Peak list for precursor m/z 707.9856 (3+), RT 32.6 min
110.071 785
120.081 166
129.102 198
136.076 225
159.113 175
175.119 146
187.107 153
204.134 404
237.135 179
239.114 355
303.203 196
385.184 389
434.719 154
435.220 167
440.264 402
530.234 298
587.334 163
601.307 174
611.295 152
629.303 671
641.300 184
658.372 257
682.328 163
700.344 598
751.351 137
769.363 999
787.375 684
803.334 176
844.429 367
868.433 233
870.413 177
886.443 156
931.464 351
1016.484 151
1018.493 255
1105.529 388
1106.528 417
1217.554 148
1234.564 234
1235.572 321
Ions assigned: 175.119 (y1), 870.413 (y7)
Assignment: TSLDTSNDLGPLPPGWEER and a calcium ion in place of two protons (+37.947 Da), position not fixed by the fragments
P(correct): 0.40
Could also be: something unlisted (0.60)

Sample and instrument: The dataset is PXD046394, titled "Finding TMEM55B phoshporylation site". Taxon: Homo sapiens. Sample details: strain: U2OS; material: cells; genotype: TMEM55B wild type-GFP expression (adenovirus); extract: GFP pull-down, gel band, chymotrypsin digest. The instrument was Orbitrap Fusion Lumos, and the fragmentation method was HCD.